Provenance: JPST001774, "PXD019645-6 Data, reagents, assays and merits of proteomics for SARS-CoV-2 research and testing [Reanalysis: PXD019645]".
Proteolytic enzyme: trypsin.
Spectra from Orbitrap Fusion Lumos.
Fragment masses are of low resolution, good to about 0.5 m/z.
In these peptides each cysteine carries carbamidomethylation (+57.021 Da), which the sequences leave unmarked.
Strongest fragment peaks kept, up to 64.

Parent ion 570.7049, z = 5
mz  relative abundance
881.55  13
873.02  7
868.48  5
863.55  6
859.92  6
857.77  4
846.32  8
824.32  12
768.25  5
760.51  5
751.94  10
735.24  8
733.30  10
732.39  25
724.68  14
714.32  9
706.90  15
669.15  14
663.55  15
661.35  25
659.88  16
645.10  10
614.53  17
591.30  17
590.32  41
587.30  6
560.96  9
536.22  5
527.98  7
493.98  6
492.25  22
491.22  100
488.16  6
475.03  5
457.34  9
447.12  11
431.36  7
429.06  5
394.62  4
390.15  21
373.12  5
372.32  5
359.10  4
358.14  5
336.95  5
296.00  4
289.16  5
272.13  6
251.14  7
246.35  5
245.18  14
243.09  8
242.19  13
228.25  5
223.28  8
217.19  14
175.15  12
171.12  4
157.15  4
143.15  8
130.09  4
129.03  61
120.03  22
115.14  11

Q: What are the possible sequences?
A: LKSYENQKPPFDAKNPFLAAVTTNR, probability 99%

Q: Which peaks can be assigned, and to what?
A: 120.03 is immonium F; 175.15 is y(1); 242.19 is b(2); 272.13 is y(2)-17; 289.16 is y(2); 373.12 is y(3)-17; 390.15 is y(3); 491.22 is y(4); 590.32 is y(5); 591.30 is y(5) 13C; 661.35 is y(6); 669.15 is b(17)^3+; 706.90 is b(18)^3+; 714.32 is y(7)-18; 724.68 is b(12)^2+ or b(19)-18^3+; 732.39 is y(7); 733.30 is y(7) 13C; 846.32 is b(7)-17; 863.55 is b(7); 881.55 is y(16)^2+

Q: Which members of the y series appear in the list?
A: y1, y2, y3, y4, y5, y6, y7 and y16.

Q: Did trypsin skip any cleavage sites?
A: The number of missed sites is 2: after K2 and K14.

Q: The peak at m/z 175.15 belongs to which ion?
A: m/z 175.15, ion y(1), the last residue (R), charge 1+.

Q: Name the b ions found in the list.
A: b2, b7, b17 and b18.